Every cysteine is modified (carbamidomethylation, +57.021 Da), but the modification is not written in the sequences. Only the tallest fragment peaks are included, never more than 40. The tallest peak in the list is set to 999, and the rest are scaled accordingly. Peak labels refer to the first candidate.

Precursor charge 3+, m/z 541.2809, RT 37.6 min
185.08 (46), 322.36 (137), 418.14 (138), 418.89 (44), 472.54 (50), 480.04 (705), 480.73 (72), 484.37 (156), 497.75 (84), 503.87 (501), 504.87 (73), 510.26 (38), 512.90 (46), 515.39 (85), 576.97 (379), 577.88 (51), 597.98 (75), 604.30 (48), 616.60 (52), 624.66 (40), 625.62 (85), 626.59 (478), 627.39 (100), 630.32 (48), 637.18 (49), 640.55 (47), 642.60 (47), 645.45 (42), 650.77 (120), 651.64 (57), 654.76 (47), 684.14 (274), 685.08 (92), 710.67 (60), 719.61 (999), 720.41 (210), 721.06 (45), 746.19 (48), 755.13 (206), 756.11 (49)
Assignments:
| m/z | ion |
|---|---|
| 185.08 | b_2 |
| 322.36 | y_2 |
| 418.14 | y_11 3+ |
| 480.04 | y_13 3+ |
| 484.37 | y_8 2+ |
| 503.87 | y_14 3+ |
| 576.97 | y_10 2+ |
| 626.59 | y_11 2+ |
| 650.77 | b_13 2+ |
| 684.14 | y_12 2+ |
| 719.61 | y_13 2+ |
| 755.13 | y_14 2+ |
Match: LAADVGKSGSEREFR
Confidence: very strong
Modifications: none | Calculated mass: 1620.8220 Da | Precursor error: -0.7 ppm | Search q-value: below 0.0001 | Precursor neutral mass: 1620.821 Da | Order not shown by the fragments: G6-K7, S8-E13, F14-R15

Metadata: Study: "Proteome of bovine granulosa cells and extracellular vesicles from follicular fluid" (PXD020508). Source organism: Bos taurus. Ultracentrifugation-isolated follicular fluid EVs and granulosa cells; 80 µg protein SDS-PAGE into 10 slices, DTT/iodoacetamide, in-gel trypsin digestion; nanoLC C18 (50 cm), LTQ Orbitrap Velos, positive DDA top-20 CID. Experimental condition: material: granulosa cells; setting: small antral follicles 3-6 mm; extract: SDS-PAGE 10 bands, in-gel trypsin digest. Proteolysis: trypsin. The experiment used LTQ Orbitrap Velos as its mass spectrometer. MS2 resolution: low (0.5 m/z tolerance).